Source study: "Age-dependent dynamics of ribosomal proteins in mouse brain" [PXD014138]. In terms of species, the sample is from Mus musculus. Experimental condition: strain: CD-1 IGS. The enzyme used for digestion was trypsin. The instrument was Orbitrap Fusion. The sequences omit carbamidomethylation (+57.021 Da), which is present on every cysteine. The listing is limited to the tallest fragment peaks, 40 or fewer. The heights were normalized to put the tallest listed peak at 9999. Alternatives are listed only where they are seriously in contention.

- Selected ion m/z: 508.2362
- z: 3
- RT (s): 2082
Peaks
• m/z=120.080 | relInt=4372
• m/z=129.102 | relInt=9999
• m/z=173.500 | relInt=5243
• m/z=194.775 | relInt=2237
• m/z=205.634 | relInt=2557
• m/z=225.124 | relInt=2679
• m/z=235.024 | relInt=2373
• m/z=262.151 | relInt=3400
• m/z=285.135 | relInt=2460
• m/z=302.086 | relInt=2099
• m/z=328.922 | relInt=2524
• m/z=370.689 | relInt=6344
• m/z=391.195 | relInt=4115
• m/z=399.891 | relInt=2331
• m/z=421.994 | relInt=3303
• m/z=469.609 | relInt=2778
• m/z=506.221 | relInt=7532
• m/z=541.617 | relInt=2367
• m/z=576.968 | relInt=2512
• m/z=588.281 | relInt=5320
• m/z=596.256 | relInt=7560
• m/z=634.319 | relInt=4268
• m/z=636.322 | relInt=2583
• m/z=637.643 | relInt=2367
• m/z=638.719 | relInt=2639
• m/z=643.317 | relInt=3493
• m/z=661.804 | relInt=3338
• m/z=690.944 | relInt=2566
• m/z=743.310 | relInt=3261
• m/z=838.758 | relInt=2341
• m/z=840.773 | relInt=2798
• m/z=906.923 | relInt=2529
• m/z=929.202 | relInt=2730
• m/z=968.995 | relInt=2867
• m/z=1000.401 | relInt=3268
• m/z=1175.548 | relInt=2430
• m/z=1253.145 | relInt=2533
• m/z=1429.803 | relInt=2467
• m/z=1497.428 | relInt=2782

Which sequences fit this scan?
EAFHEFQKDESR
Certainty: 99%
Close rivals: n/a

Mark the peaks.
imm(F) 120.08; y2 262.15; y3 391.20; y4 506.22; y9^2 588.28; b5-H2O 596.26; y5 634.32; y10^2 661.80; b6-H2O 743.31; y9 1175.55

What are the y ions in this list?
y2, y3, y4, y5, y9 and y10.

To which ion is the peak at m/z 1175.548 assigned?
The m/z 1175.548 peak is y9, meaning the last 9 residues (HEFQKDESR), charge 1+.

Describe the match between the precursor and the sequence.
The mass error is +1.3 ppm, as the calculated m/z is 508.2355.

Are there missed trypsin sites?
1, C-terminal to K8.